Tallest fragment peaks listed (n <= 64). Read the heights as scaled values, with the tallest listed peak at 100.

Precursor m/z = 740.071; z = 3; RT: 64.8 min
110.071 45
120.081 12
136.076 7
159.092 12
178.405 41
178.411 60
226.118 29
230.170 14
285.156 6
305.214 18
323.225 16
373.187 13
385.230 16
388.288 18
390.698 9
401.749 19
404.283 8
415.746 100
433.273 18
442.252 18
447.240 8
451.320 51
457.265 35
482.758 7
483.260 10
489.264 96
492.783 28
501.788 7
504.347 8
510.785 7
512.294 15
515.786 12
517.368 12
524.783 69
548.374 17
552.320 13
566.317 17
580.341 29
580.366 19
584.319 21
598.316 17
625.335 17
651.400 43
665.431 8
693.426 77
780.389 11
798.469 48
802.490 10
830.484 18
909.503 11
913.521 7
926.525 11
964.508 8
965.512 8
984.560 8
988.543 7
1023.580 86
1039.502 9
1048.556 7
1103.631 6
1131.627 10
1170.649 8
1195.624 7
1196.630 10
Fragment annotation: 451.320: y1, 580.366: y2, 651.400: y3, 798.469: y4, 926.525: y5, 1023.580: y6, 512.294: y6(2+), 1170.649: y7, 433.273: b1, 580.341: b2, 693.426: b3, 830.484: b4, 415.746: b4(2+), 489.264: b5(2+), 1048.556: b6, 524.783: b6(2+), 1195.624: b7, 598.316: b7(2+), 909.503: y5-NH3, 913.521: b5-CH4SO, 984.560: b6-CH4SO, 1131.627: b7-CH4SO, 665.431: a3, 802.490: a4, 226.118: internal-PQ, 373.187: internal-FPQ, 110.071: imm. H, 120.081: imm. F, 305.214: intact tag, 1196.630: b7 M+1
Assignment: (tmtpro)-QFLHM(ox)AFPQFAEK(tmtpro)
Posterior probability: 0.99
Mods: a TMTpro tag on the N-terminus, oxidation on M5 and a TMTpro tag on K13
Molecular formula: C92[13C]14H158N20[15N]4O25S
Share of listed intensity explained: 64%
Protein: Ubiquitin carboxyl-terminal hydrolase 14 (USP14, P54578)
Position in protein: 177-189
Protein's organism: Homo sapiens
Measured neutral mass: 2217.191 Da
Peptide ends: one end was not made by the enzyme
Stretches of unproven order: none

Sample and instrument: Sample origin: Homo sapiens. Sample details: strain: HCT116; material: cell lysate; extract: soluble fraction after 48-58 °C heat gradient; multiplexed treatments: water control, O-acetyl-ADP-ribose, ADP-ribose, nicotinamide, NAD, AMP (1 mM each). Proteins were digested with trypsin. For these measurements the instrument was Orbitrap Fusion Lumos and fragmentation was done by HCD.